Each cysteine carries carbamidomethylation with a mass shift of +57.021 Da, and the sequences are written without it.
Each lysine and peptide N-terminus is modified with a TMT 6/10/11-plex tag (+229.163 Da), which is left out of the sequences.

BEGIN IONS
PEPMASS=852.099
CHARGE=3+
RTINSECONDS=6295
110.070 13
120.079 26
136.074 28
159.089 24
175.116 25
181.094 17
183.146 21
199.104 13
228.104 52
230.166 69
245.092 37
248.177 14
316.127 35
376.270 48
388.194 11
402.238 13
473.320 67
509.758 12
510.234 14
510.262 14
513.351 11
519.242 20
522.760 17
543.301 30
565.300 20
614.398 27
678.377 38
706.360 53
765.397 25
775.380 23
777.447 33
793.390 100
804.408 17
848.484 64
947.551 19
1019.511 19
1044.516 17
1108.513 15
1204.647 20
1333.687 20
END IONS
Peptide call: QGQYSPM[+15.9949]AIEEQVAVIYAGVR [very strong]
Modifications: oxidation on M7
Elemental formula: C110[13C]4H181N28[15N]O35S
Intensity explained: 60%
Protein match: ATP synthase F(1) complex subunit alpha, mitochondrial (Atp5f1a, Q03265)
Position in protein: 473-493
Organism: Mus musculus
Observed mass: 2553.275 Da
Order not shown by the fragments: Q1-Q3, P6-A8, E11-Q12, A18-V20
Fragment annotation:
- 136.074: imm. Y
- 175.116: y1
- 230.166: whole tag
- 245.092: internal PM[+15.9949]
- 316.127: internal PM[+15.9949]A
- 402.238: y4
- 543.301: b3
- 565.300: y5
- 678.377: y6
- 706.360: b4
- 765.397: a5
- 775.380: b5-H2O
- 777.447: y7
- 793.390: b5
- 848.484: y8
- 947.551: y9
- 1044.516: b8-CH4SO
- 1108.513: b8
- 1204.647: y11
- 1333.687: y12

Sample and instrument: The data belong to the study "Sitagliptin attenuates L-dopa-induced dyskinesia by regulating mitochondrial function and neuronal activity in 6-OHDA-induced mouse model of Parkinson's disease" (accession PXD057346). Sample source (organism): Mus musculus. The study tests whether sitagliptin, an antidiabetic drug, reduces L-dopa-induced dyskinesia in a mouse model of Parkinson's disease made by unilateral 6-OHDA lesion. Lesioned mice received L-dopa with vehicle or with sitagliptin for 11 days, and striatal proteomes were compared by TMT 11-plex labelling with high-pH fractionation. Sample details: run type: fraction series; material: striatum; mixed conditions: vehicle + L-dopa and sitagliptin + L-dopa; fraction: fraction 03. Digestion: trypsin. These are HCD spectra acquired on Orbitrap Exploris 240.